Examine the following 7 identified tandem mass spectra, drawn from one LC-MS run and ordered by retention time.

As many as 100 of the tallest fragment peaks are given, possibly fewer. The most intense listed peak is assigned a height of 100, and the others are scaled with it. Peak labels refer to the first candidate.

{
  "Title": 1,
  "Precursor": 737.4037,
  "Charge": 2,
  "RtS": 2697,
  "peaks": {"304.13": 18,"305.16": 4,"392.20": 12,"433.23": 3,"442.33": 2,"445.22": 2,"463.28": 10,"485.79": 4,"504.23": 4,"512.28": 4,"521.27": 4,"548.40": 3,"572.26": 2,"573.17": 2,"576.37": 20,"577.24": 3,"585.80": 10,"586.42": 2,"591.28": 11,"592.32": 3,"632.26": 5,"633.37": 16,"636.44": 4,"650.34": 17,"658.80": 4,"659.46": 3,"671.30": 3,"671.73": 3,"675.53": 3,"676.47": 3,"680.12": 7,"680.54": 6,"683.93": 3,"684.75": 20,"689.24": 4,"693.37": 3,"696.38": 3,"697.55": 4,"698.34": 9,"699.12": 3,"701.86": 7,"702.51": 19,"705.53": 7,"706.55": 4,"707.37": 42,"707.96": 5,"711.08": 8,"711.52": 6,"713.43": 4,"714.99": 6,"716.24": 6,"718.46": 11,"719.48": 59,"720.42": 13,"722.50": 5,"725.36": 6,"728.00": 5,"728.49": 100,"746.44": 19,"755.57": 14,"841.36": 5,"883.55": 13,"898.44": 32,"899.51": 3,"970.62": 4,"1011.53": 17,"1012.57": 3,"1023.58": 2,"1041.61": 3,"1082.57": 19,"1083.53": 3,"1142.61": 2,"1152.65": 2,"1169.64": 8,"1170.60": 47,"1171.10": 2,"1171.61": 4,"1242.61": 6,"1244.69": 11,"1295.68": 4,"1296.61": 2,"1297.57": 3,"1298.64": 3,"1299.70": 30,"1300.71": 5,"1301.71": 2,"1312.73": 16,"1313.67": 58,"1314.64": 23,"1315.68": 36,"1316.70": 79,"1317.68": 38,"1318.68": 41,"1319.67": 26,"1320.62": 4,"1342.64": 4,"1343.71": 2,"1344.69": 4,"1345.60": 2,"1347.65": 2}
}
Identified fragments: y2 +ER (304.13) | y3 +E (433.23) | y4 +A (504.23) | y5 +S (591.28) | y7 +IH (841.36) | y8 +G (898.44) | y9 +L (1011.53) | y10 +A (1082.57) | b1 +[TMTpro]-S (392.20) | b2 +A (463.28) | b3 +L (576.37) | b4 +G (633.37) | b5 +I (746.44) | b6 +H (883.55) | b7 +S (970.62) | b8 +A (1041.61) | b9 +E (1170.60) | b9^2 (585.80) | b10 +E (1299.70) | b10^2 (650.34) | y5-H2O (573.17) | b2-H2O (445.22) | b8-H2O (1023.58) | b9-H2O (1152.65) | a3 (548.40) | a5 (718.46) | a9 (1142.61) | precursor-H2O^2 (728.49) | b3 13C (577.24) | y5 13C (592.32) | y8 13C (899.51) | y9 13C (1012.57) | y10 13C (1083.53) | b10 13C (1300.71)
Likeliest peptide: [TMTpro]-SALGIHSAEER
Chance of being right: 99%
Precursor neutral mass: 1472.793 Da

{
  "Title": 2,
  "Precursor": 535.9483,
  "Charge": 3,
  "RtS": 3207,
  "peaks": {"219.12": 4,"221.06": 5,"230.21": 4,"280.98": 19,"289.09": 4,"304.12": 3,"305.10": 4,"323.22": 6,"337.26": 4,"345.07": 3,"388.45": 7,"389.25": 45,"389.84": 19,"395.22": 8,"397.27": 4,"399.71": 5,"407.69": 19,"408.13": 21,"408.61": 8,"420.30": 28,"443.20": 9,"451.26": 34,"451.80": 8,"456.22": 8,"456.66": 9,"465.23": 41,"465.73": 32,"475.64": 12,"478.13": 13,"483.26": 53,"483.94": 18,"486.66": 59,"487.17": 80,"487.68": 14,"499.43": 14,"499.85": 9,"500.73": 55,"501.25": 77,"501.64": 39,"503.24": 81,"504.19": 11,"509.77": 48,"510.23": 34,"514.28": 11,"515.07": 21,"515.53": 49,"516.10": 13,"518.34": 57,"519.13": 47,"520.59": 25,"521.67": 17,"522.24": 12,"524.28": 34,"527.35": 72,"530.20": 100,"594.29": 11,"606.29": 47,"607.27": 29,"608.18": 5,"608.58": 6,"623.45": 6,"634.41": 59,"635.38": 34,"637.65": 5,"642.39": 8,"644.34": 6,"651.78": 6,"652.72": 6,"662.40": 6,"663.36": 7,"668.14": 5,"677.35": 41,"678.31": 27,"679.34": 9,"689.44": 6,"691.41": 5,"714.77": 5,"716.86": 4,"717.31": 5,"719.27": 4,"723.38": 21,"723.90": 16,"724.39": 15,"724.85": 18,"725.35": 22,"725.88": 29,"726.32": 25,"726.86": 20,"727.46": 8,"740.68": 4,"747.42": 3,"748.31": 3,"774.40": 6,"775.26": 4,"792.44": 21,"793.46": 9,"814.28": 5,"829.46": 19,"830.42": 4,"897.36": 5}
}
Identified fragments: y4 (420.30) | y5 +W (606.29) | y6 +A (677.35) | y7 +H (814.28) | y7^2 (408.13) | y9^2 +GT (487.17) | b3 +[TMTpro]-ITD (634.41) | b4 +G (691.41) | b5 +T (792.44) | b6^2 +H (465.23) | b7^2 +A (500.73) | b5-H2O (774.40) | precursor-H2O^3 (530.20) | b5 13C (793.46)
Likeliest peptide: [TMTpro]-ITDGTHAWSTGR
Chance of being right: 99%
Precursor neutral mass: 1604.823 Da

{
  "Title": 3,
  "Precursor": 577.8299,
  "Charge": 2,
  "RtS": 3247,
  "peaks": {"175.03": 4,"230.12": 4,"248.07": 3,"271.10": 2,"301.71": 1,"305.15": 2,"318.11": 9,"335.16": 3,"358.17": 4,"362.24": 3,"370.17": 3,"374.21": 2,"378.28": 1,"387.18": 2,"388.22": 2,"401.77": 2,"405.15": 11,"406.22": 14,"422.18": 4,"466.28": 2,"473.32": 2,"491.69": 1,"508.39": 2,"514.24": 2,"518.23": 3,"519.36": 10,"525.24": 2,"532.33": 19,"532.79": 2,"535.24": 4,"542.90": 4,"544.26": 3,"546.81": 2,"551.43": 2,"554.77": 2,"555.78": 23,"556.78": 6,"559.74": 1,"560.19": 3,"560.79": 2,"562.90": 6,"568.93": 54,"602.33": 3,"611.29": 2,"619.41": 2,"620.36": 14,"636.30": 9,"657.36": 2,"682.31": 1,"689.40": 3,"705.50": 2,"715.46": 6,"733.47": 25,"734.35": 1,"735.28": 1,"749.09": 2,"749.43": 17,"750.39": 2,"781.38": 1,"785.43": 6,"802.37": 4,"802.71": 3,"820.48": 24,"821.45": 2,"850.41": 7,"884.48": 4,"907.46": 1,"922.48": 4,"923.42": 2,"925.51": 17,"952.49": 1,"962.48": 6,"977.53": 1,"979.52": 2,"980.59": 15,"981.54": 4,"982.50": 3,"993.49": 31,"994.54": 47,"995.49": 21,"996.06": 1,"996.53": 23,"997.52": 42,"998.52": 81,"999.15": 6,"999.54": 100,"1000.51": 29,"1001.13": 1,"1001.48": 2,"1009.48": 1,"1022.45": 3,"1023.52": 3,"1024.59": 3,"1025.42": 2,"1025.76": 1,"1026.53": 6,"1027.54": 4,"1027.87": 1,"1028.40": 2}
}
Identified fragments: y1 +R (175.03) | y2 +C[Carbamidomethyl] (335.16) | y3 +S (422.18) | y4 +L (535.24) | y5 +T (636.30) | y6 +I (749.43) | b1 +[TMTpro]-T (406.22) | b2 +I (519.36) | b3 +T (620.36) | b4 +L (733.47) | b5 +S (820.48) | b6 +C[Carbamidomethyl] (980.59) | y2-NH3 (318.11) | y3-NH3 (405.15) | y4-NH3 (518.23) | b3-H2O (602.33) | b4-H2O (715.46) | b6-H2O (962.48) | precursor-H2O^2 (568.93) | b4 13C (734.35) | y6 13C (750.39) | b5 13C (821.45) | b6 13C (981.54)
Likeliest peptide: [TMTpro]-TITLSC[Carbamidomethyl]R
Chance of being right: 99%
Precursor neutral mass: 1153.645 Da

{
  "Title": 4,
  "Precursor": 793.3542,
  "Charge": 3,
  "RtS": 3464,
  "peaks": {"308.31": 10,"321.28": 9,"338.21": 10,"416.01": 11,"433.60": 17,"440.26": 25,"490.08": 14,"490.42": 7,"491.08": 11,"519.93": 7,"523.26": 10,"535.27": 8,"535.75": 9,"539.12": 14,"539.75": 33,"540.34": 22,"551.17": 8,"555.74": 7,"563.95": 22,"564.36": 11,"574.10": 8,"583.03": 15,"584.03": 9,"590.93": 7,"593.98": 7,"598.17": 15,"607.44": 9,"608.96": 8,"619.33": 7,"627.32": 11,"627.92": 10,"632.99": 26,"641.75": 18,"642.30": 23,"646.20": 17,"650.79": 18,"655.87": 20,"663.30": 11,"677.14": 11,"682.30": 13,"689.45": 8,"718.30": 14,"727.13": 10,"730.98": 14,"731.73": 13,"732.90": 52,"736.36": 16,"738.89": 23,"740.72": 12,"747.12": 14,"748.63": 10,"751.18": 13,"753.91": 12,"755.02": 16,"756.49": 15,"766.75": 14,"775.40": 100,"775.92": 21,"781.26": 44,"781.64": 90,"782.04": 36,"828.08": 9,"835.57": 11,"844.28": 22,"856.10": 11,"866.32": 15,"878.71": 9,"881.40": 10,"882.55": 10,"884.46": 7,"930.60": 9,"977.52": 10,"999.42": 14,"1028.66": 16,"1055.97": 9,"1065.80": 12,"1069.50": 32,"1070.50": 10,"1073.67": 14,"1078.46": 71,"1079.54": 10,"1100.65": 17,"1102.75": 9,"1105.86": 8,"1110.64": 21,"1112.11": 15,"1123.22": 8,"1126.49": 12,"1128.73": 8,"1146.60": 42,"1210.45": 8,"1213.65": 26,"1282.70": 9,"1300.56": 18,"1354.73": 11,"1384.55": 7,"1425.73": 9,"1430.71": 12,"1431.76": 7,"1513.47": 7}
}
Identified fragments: y2 +YR (338.21) | y5 +NET (682.30) | y7 +PS (866.32) | y9 +PD (1078.46) | y9^2 (539.75) | b6 (1069.50) | b7 +G (1126.49) | b8 +S (1213.65) | b9 +S (1300.56) | b9^2 (650.79) | b17^2 (1102.75) | y4-NH3 (551.17) | b6 13C (1070.50) | y9 13C (1079.54)
Likeliest peptide: [TMTpro]-WGYDNEGSSPDPSNETYR
Chance of being right: 90%
Precursor neutral mass: 2377.041 Da

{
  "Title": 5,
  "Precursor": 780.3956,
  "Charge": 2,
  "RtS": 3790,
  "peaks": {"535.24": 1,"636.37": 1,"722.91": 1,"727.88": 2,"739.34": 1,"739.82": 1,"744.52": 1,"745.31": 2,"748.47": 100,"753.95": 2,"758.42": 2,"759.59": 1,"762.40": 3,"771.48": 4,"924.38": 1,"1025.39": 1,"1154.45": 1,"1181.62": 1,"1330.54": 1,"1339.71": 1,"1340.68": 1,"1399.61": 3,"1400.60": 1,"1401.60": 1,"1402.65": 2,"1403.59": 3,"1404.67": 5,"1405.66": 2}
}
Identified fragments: precursor-H2O^2 (771.48)
Likeliest peptide: [TMTpro]-TETPWYVM[Oxidation]GR
Chance of being right: 90%
Precursor neutral mass: 1558.777 Da

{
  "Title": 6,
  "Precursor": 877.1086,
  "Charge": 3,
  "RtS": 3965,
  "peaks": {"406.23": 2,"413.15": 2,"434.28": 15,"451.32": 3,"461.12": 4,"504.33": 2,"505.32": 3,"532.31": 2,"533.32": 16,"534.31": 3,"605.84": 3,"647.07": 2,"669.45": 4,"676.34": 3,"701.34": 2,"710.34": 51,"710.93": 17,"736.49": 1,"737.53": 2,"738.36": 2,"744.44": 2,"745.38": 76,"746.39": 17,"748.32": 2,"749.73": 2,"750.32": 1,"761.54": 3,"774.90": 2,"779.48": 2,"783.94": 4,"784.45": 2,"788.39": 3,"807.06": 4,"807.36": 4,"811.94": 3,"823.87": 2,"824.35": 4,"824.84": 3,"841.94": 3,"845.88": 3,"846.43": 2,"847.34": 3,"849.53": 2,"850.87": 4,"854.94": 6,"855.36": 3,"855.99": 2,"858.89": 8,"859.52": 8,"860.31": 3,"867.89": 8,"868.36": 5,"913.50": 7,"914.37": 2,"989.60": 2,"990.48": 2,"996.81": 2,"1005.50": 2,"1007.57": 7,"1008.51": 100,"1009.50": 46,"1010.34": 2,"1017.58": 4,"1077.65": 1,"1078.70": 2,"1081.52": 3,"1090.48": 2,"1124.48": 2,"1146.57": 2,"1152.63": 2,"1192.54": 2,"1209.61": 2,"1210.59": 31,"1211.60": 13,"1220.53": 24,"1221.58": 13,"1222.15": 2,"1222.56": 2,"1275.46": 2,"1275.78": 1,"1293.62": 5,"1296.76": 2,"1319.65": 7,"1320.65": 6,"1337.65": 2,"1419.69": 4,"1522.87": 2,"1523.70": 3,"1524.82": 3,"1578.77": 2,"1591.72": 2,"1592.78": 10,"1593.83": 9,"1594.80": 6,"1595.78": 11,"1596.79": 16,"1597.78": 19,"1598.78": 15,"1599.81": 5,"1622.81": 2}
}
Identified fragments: y1 +K[TMTpro] (451.32) | y6 (1007.57) | y6^2 (504.33) | y10 (1419.69) | y10^2 (710.34) | y11^2 +E (774.90) | y13^2 +PA (858.89) | b6 (913.50) | b9 +PAE (1210.59) | b9^2 (605.84) | b13 (1622.81) | b13^2 (811.94) | y1-NH3 (434.28) | b6 13C (914.37) | b9 13C (1211.60)
Likeliest peptide: [TMTpro]-YGETGTPAEPPAM[Oxidation]PTDGWK[TMTpro]
Chance of being right: 85%
Precursor neutral mass: 2628.304 Da

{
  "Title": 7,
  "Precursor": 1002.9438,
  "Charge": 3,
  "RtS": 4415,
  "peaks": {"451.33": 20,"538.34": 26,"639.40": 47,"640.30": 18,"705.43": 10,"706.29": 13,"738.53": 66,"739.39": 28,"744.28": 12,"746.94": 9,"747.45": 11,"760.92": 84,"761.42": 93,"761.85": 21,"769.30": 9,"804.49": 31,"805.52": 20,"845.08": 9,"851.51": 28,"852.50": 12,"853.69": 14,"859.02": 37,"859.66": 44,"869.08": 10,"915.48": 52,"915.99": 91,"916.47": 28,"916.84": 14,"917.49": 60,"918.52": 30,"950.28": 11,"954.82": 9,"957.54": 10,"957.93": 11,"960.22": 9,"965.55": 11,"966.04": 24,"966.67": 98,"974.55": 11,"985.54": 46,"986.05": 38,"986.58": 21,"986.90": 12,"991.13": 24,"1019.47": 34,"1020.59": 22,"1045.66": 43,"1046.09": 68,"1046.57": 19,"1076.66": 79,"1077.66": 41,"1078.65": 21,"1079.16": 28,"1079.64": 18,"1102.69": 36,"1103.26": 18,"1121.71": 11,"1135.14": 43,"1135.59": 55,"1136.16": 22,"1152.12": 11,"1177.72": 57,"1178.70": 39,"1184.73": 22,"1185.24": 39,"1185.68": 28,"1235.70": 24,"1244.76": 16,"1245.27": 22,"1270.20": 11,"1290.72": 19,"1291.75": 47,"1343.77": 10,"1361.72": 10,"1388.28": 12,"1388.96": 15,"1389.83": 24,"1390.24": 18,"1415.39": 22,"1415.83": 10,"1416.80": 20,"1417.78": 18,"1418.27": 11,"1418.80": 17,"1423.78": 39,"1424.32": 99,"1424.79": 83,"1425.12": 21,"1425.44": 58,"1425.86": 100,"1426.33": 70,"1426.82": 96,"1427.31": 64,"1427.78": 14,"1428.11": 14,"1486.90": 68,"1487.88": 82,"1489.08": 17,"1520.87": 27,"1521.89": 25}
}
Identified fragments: y1 +K[TMTpro] (451.33) | y2 +S (538.34) | y3 +T (639.40) | y4 +V (738.53) | y5 +I (851.51) | y8 +GPA (1076.66) | y9 +T (1177.72) | y10 +L (1290.72) | y11 +V (1389.83) | y12 +P (1486.90) | y12^2 (744.28) | y13^2 +K[TMTpro] (960.22) | y16^2 +GGG (1046.09) | y20^2 (1244.76) | b4 (705.43) | b5 +V (804.49) | b6 +I (917.49) | b7 +G (974.55) | b10 +GGK[TMTpro] (1520.87) | b10^2 (760.92) | b12^2 +PV (859.02) | b13^2 +L (915.99) | b14^2 +T (966.04) | b18^2 (1135.59) | b19^2 +V (1184.73) | y3 13C (640.30) | y4 13C (739.39) | b5 13C (805.52) | y5 13C (852.50) | b6 13C (918.52) | y8 13C (1077.66) | y9 13C (1178.70) | b10 13C (1521.89)
Likeliest peptide: [TMTpro]-TNANVIGGGK[TMTpro]PVLTGPAIVTSK[TMTpro]
Chance of being right: 99%
Precursor neutral mass: 3005.810 Da

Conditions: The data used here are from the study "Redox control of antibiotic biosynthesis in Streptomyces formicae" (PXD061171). Sample source (organism): Streptomyces formicae. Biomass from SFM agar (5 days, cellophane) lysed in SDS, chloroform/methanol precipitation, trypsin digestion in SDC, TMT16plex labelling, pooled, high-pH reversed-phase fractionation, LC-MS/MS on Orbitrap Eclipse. Experimental condition: material: whole-cell biomass; medium: SFM agar; time: 5 days growth. Digestion of the proteins employed trypsin. Acquisition details: instrument Orbitrap Eclipse, fragmentation CID. MS2 resolution: low (0.5 m/z tolerance).